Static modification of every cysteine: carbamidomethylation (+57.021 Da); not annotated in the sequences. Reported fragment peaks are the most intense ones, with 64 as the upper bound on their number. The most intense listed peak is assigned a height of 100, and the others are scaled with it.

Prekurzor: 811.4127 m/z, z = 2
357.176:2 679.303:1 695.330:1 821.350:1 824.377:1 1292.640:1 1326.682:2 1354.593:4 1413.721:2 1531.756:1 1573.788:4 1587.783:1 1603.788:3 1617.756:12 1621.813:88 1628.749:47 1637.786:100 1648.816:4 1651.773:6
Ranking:
1) AHSPALGVHSFSGAQR (uncertain)
Ions assigned: p+ 1621.813 | y14+ 1413.721 | y13+ 1326.682

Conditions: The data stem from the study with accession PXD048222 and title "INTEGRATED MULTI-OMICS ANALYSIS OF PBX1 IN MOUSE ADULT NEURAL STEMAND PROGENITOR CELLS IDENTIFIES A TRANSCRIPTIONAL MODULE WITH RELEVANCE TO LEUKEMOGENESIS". Material from Mus musculus was analysed. Proteolysis was carried out with trypsin. These spectra were measured on timsTOF Pro 2. Processing: isotope clusters collapsed and converted to charge 1; other peaks left as measured.